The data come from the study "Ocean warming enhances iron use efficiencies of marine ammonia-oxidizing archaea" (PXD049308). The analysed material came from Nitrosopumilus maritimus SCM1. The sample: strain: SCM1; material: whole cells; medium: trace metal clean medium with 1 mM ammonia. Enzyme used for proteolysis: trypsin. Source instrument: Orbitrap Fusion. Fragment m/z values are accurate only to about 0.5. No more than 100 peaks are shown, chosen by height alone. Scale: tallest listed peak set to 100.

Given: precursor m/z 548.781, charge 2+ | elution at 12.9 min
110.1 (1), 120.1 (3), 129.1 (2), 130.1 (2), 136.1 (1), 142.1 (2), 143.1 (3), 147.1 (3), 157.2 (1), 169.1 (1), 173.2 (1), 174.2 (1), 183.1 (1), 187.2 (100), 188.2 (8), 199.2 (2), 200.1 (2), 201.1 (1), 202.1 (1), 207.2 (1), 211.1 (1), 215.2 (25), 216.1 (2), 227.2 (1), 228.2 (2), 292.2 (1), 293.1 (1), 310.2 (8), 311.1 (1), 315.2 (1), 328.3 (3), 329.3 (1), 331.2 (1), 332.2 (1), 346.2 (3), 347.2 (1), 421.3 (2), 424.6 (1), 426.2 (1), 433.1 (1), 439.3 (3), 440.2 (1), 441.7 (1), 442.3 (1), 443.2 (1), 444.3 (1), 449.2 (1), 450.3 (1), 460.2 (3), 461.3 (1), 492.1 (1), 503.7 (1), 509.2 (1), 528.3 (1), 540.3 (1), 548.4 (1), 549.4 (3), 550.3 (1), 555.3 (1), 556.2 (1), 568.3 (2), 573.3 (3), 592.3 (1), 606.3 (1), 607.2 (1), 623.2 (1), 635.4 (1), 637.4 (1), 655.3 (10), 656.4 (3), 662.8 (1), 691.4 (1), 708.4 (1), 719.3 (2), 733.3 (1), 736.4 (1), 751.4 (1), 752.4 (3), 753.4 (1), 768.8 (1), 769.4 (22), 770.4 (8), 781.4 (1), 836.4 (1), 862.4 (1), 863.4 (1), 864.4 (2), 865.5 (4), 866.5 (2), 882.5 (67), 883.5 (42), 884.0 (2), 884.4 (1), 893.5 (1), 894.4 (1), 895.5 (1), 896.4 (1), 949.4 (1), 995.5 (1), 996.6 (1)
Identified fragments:
147.1 → y1
187.2 → a2
215.2 → b2
328.3 → b3
421.3 → y3-H2O
439.3 → y3
440.2 → y3 iso1
568.3 → y4
655.3 → y5
656.4 → y5 iso1
752.4 → y6-NH3
753.4 → y6-NH3 iso1
769.4 → y6
864.4 → y7-H2O
865.5 → y7-NH3
866.5 → y7-NH3 iso1
882.5 → y7
883.5 → y7 iso1
Match: TILNSEEYK
Chance of being right: 99%
Also possible: none in contention
Elemental formula: C48H77N11O18 | Calculated monoisotopic mass: 1095.5448 Da | Share of listed intensity explained: 72% | From protein: Carbamoyl-phosphate synthase L chain ATP-binding (Nmar_0273, A9A341) | Position in protein: 424-432 | Protein's organism: Nitrosopumilus maritimus | Measured neutral mass: 1095.547 Da | Order taken from the database: T1-I2, E7-Y8